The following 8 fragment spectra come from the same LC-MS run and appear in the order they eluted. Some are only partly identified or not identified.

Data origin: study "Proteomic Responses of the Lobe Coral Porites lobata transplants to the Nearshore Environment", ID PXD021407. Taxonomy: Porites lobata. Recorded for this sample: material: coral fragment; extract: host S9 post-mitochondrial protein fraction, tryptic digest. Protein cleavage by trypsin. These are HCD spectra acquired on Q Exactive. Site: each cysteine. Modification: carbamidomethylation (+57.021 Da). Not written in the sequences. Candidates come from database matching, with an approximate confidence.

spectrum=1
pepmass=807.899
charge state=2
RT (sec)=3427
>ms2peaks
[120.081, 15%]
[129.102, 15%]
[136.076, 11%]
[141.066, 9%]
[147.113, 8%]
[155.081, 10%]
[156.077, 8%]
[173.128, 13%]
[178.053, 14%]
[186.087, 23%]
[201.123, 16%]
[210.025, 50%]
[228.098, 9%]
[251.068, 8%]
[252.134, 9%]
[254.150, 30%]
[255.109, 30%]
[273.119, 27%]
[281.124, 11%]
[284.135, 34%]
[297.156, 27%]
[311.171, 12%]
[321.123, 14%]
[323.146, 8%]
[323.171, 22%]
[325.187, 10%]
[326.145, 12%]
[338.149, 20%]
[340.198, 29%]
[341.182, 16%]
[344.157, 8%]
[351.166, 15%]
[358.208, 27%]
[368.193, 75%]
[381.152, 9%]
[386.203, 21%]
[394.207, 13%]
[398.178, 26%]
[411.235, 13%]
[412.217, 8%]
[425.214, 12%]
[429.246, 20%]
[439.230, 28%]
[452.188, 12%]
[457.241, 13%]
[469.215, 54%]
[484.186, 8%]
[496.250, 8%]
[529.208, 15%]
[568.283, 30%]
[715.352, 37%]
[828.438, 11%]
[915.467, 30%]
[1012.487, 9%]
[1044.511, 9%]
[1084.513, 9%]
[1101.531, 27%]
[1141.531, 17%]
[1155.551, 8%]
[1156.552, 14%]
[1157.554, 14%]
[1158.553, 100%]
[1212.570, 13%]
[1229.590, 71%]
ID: GGASLAGGESLFVANHQ
Conf.: 99%
PTMs: none | Chemical formula: C69H107N21O24 | From protein: Fructose-bisphosphate aldolase (PLOB_00017641, A0ABN8NH48) | Organism: Porites lobata | Observed mass: 1613.783 Da | Specificity: one end was not made by the enzyme
Fragment annotation: {"1158.553": "y11", "368.193": "b5-H2O", "1229.590": "y12", "469.215": "y4", "715.352": "y6", "284.135": "y2", "568.283": "y5", "255.109": "b4-H2O", "915.467": "y8", "439.230": "b6-H2O", "273.119": "b4", "358.208": "a5", "1101.531": "y10", "398.178": "y3", "186.087": "b3", "386.203": "b5", "429.246": "a6", "1141.531": "y11-NH3", "201.123": "int SL", "120.081": "Imm-F", "173.128": "int SL-CO", "457.241": "b6", "1212.570": "y12-NH3", "452.188": "y4-NH3", "828.438": "y7", "1084.513": "y10-NH3", "1044.511": "y9", "381.152": "y3-NH3", "496.250": "b7-H2O", "323.146": "int ANH"}

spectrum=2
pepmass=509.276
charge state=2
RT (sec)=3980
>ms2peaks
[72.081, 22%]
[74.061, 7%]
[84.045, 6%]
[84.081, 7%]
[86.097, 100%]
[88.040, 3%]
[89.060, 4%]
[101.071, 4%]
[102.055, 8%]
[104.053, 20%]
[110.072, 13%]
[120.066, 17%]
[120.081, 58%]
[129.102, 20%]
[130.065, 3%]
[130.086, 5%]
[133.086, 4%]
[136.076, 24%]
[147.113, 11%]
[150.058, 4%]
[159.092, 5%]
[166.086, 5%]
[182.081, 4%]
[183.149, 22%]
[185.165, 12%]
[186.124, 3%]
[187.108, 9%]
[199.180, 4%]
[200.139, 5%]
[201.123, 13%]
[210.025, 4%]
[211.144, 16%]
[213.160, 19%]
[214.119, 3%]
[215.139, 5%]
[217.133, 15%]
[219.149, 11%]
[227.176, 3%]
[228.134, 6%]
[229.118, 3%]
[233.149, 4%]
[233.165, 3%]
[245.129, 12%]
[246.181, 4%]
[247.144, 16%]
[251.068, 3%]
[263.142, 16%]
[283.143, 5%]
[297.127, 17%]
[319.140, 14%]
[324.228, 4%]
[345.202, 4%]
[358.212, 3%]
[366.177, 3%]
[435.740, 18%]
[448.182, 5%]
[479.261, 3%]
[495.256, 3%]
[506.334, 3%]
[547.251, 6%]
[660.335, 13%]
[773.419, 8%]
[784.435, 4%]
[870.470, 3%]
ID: FPLLVEHY
Conf.: 99%
PTMs: none | Chemical formula: C51H72N10O12 | Observed mass: 1016.537 Da | Specificity: one end was not made by the enzyme
Fragment annotation: {"86.097": "Imm-L/I", "120.081": "Imm-F", "136.076": "Imm-Y", "72.081": "Imm-V", "183.149": "int PL-CO", "213.160": "int LV", "435.740": "y7++", "211.144": "int PL", "217.133": "a2", "319.140": "y2", "201.123": "int VE-CO", "110.072": "Imm-H", "660.335": "y5", "185.165": "int LV-CO", "245.129": "b2", "773.419": "y6", "102.055": "Imm-E", "547.251": "y4", "84.045": "Imm-E-H2O", "448.182": "y3", "199.180": "int LL-CO", "182.081": "y1", "324.228": "int PLL", "358.212": "b3", "366.177": "int VEH", "229.118": "int VE", "479.261": "int LVEH", "870.470": "y7", "227.176": "int LL"}

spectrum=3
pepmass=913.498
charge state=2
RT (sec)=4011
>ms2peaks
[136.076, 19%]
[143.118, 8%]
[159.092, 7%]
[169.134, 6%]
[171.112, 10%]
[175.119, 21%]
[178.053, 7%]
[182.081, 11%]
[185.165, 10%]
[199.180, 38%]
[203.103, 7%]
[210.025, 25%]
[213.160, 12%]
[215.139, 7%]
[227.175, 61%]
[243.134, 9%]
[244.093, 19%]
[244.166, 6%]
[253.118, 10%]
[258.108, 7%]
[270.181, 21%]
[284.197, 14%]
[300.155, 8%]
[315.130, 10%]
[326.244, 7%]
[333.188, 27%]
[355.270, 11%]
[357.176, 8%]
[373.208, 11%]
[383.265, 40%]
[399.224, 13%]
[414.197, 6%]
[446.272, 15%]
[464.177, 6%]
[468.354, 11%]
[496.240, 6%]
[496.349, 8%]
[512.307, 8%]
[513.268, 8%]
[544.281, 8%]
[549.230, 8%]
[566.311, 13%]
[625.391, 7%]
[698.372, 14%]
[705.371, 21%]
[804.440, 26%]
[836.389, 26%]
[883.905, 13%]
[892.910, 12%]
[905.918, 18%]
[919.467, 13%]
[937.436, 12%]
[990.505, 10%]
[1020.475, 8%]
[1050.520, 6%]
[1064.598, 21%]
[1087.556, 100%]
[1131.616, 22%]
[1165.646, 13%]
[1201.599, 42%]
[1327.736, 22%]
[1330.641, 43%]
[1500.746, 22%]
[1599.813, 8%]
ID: IIVGIENPADVCVISAR
Conf.: 99%
PTMs: only the fixed ones | Chemical formula: C79H136N22O25S | From protein: Small ribosomal subunit protein uS2 (PLOB_00005550, A0ABN8QF98) | Organism: Porites lobata | Observed mass: 1824.981 Da
Fragment annotation: {"1087.556": "y10", "227.175": "b2", "1330.641": "y12", "1201.599": "y11", "383.265": "b4", "199.180": "a2", "333.188": "y3", "804.440": "y7", "1500.746": "y14", "705.371": "y6", "270.181": "int IVG", "175.119": "y1", "244.093": "int EN", "446.272": "y4", "399.224": "int VGIE", "919.467": "y8", "213.160": "int IV", "468.354": "a5", "355.270": "a4", "185.165": "int IV-CO", "171.112": "int GI", "990.505": "y9", "243.134": "int IE", "1599.813": "y15", "496.349": "b5", "544.281": "y10++", "300.155": "int GIE", "143.118": "int GI-CO", "357.176": "int IEN", "215.139": "int IE-CO", "625.391": "b6", "326.244": "b3", "414.197": "int GIEN"}

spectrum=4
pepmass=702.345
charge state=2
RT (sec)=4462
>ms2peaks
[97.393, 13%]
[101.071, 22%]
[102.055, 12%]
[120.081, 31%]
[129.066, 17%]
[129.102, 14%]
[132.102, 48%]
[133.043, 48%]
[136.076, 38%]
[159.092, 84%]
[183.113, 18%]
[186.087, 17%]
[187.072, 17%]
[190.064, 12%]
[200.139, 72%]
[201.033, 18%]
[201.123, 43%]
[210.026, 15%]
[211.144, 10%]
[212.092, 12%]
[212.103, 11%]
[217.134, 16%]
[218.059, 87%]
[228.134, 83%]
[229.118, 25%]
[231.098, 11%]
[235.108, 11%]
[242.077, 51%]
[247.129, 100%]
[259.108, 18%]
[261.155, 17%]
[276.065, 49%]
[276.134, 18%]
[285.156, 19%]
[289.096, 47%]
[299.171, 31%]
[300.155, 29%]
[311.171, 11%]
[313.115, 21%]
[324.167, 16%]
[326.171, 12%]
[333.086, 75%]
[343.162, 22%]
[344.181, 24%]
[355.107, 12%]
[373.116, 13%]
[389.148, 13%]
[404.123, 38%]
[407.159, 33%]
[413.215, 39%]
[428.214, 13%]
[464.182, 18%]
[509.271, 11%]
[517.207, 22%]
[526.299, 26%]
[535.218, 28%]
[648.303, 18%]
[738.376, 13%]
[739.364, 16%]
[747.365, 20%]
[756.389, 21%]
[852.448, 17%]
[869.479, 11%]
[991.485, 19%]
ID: NLGQITELAGCDL
Conf.: 99%
PTMs: only the fixed ones | Chemical formula: C58H98N16O22S | From protein: Transaldolase (PLOB_00024972, A0ABN8MVQ3) | Organism: Porites lobata | Observed mass: 1402.675 Da | Specificity: one end was not made by the enzyme
Fragment annotation: {"247.129": "y2", "228.134": "b2", "333.086": "int GCD", "200.139": "a2", "132.102": "y1", "133.043": "Imm-C(cam)", "289.096": "int AGC", "413.215": "b4", "404.123": "int AGCD", "407.159": "y3", "299.171": "int LGQ", "535.218": "y5", "526.299": "b5", "229.118": "y2-H2O", "344.181": "int ITE", "101.071": "Imm-Q", "517.207": "y5-H2O", "756.389": "b7", "991.485": "y9", "285.156": "b3", "648.303": "y6", "464.182": "y4", "852.448": "b8-NH3", "739.364": "b7-NH3", "389.148": "y3-H2O", "738.376": "b7-H2O", "326.171": "int ITE-H2O", "102.055": "Imm-E", "509.271": "b5-NH3", "869.479": "b8"}

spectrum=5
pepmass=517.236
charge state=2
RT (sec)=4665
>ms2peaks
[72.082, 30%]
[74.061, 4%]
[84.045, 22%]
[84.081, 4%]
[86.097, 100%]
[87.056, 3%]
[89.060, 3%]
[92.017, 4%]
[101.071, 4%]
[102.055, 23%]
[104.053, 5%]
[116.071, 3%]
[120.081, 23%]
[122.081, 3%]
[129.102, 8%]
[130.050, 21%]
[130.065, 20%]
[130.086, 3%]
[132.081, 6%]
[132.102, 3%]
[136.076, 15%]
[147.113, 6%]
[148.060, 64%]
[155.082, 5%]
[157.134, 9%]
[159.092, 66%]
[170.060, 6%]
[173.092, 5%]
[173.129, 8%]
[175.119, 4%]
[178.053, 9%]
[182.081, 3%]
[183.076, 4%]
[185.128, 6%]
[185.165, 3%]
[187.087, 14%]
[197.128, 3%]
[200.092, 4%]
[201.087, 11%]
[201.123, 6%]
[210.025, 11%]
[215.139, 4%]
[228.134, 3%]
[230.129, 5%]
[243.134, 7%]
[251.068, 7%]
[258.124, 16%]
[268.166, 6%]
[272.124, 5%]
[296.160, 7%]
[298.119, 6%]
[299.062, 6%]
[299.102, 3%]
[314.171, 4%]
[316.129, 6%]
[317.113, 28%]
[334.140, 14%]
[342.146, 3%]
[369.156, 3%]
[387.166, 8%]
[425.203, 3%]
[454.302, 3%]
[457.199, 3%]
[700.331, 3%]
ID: EAIEWAWE
Conf.: 95%
PTMs: none | Chemical formula: C49H64N10O15 | From protein: Alanine--tRNA ligase (PLOB_00031573, A0ABN8P182) | Organism: Porites lobata | Observed mass: 1032.457 Da | Specificity: one end was not made by the enzyme
Fragment annotation: {"86.097": "Imm-L/I", "159.092": "Imm-W", "148.060": "y1", "102.055": "a1", "84.045": "Imm-E-H2O", "130.050": "y1-H2O", "258.124": "int WA", "334.140": "y2", "201.087": "b2", "157.134": "int AI-CO", "387.166": "y3-H2O", "296.160": "b3-H2O", "243.134": "int IE", "185.128": "int AI", "316.129": "y2-H2O", "173.092": "a2", "230.129": "int WA-CO", "314.171": "b3", "183.076": "b2-H2O", "215.139": "int IE-CO", "425.203": "b4-H2O", "700.331": "b6"}

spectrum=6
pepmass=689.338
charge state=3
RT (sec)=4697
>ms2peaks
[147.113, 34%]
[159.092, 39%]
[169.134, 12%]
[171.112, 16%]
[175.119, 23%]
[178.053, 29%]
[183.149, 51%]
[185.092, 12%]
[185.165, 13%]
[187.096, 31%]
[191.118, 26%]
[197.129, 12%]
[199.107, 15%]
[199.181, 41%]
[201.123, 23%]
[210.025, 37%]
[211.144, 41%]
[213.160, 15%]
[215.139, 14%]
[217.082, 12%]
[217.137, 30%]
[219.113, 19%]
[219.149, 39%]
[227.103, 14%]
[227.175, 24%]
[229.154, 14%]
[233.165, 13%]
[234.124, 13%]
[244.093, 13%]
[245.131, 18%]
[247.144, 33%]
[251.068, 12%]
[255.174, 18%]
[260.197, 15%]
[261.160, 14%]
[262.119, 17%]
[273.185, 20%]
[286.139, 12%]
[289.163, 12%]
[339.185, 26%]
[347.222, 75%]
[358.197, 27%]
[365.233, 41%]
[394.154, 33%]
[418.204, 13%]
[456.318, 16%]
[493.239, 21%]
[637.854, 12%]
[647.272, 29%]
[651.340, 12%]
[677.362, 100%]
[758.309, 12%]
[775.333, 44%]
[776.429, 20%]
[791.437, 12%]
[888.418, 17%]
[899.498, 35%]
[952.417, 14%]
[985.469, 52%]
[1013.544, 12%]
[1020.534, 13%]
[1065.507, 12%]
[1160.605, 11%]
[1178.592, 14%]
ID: VFLGSFWDQPLQNDENR picked at isotope +1
Conf.: 90%
PTMs: none | Chemical formula: C93H133N25O29 | From protein: Achaete scute target 1 (PLOB_00033696, A0ABN8P4H7) | Organism: Porites lobata | Observed mass: 2064.992 Da (M+1 peak)
Fragment annotation: {"985.469": "y8", "775.333": "y6", "219.149": "a2", "159.092": "Imm-W", "247.144": "b2", "647.272": "y5", "175.119": "y1", "493.239": "y8++", "888.418": "y7", "418.204": "y3", "758.309": "y6-NH3", "289.163": "y2"}

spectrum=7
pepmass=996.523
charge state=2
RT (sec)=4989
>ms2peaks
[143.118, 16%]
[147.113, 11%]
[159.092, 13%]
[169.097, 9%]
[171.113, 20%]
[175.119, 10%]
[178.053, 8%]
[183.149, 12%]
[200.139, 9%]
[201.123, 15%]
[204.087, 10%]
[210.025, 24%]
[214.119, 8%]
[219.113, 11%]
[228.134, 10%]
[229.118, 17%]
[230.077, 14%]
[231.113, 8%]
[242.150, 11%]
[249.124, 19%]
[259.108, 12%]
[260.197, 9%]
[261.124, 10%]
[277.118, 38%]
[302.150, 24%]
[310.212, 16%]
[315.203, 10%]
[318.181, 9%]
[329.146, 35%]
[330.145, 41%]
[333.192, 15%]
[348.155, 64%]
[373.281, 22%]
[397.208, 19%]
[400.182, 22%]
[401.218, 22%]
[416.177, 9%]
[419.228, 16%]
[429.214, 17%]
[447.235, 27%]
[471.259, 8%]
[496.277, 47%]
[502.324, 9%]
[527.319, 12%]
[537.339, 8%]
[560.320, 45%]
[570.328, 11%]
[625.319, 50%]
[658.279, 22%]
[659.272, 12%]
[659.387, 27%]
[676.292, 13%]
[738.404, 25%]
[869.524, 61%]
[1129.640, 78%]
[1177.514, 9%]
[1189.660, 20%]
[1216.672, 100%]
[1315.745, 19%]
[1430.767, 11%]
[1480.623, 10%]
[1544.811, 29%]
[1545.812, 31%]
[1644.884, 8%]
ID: EFAVNDVSPYPIVLNWK picked at isotope +1
Conf.: 99%
PTMs: none | Chemical formula: C95H139N21O26 | From protein: Uncharacterized protein (PLOB_00023445, A0ABN8NPU8) | Organism: Porites lobata | Observed mass: 1991.031 Da (M+1 peak)
Fragment annotation: {"1216.672": "y10", "1129.640": "y9", "348.155": "b3", "869.524": "y7", "560.320": "y4", "330.145": "b3-H2O", "277.118": "b2", "329.146": "int VND", "1545.812": "b14 13C", "1544.811": "b14", "659.387": "y5", "447.235": "y3", "658.279": "b6-H2O", "400.182": "int AVND", "171.113": "int AV", "249.124": "a2", "1315.745": "y11", "429.214": "b4-H2O", "143.118": "int AV-CO", "310.212": "int PIV", "333.192": "y2", "230.077": "int ND", "159.092": "Imm-W", "676.292": "b6", "659.272": "b6-NH3", "259.108": "b2-H2O", "1430.767": "y12", "570.328": "int PYPIV", "147.113": "y1", "219.113": "int FA", "228.134": "int LN", "261.124": "int PY", "318.181": "int FAV", "416.177": "int NDVS", "200.139": "int LN-CO", "214.119": "int VN", "471.259": "int PYPI", "537.339": "int PIVLN"}

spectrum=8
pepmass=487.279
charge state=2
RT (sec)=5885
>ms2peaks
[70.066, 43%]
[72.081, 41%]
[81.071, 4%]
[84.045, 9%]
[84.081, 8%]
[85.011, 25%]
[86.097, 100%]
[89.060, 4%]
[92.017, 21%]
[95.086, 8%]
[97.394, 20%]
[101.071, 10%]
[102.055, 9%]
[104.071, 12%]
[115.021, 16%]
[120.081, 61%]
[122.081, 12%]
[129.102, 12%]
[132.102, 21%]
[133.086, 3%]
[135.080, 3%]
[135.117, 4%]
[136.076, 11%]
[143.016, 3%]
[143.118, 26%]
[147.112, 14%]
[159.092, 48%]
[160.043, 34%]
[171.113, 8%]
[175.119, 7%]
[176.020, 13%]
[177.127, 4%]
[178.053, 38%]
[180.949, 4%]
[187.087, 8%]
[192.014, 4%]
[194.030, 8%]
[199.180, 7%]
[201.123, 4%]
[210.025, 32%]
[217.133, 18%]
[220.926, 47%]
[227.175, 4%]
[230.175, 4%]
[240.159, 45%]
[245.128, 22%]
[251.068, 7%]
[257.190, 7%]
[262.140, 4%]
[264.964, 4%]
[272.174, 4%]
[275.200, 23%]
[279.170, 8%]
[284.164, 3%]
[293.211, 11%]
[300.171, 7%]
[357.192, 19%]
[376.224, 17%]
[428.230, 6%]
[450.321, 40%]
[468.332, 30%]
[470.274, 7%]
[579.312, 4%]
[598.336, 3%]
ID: GLWLQPFL
Conf.: 75%
Observed mass: 972.543 Da
Fragment annotation: {"86.097": "Imm-L/I", "120.081": "Imm-F", "159.092": "Imm-W", "70.066": "Imm-P", "143.118": "a2", "132.102": "y1", "357.192": "b3", "376.224": "y3", "101.071": "Imm-Q", "84.045": "Imm-Q-NH3", "279.170": "y2", "171.113": "b2", "470.274": "b4", "428.230": "int WLQ", "598.336": "b5"}